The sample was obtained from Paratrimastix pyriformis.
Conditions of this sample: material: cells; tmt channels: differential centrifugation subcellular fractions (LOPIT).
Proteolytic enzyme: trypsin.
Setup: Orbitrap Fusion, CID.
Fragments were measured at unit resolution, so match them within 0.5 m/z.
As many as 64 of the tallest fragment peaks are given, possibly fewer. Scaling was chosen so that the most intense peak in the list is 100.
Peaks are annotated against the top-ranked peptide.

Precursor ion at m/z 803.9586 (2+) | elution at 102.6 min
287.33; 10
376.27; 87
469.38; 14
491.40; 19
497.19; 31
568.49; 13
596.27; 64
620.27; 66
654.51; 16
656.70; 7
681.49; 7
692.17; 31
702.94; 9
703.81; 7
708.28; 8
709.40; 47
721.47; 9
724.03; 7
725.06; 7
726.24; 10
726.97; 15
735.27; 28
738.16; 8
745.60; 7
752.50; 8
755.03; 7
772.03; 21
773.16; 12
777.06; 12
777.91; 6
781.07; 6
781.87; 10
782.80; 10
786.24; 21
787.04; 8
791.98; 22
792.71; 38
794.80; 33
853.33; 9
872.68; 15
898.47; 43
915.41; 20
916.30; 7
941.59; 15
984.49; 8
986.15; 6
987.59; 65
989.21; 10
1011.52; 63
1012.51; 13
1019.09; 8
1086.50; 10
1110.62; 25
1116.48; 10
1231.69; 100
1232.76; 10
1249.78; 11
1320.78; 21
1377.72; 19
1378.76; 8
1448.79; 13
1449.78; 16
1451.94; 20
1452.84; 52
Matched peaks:
  376.27 y1 +K[+229.1629]
  491.40 y2 +D
  620.27 y3 +E
  735.27 y4 +N[+0.9840]
  898.47 y5 +Y
  1011.52 y6 +I
  1110.62 y7 +V
  1320.78 y9 +PL
  287.33 b1 +[+229.1629]-G
  497.19 b3 +PL
  596.27 b4 +V
  709.40 b5 +I
  872.68 b6 +Y
  987.59 b7 +N[+0.9840]
  1116.48 b8 +E
  1231.69 b9 +D
  469.38 a3
  568.49 a4
  681.49 a5
  794.80 precursor-H2O(2+)
  1012.51 y6 isotope
  1232.76 b9 isotope
Putative IDs:
  [+229.1629]-GPLVIYN[+0.9840]EDK[+229.1629], very high, 99%
Modified residues: a TMT 6/10/11-plex tag on the N-terminus, deamidation on N7 and a TMT 6/10/11-plex tag on K10
Chemical formula: C68[13C]8H121N13[15N]2O22
Backbone bonds with an ion: 8 of 9
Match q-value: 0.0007
Taxon: Paratrimastix pyriformis
Observed mass: 1605.903 Da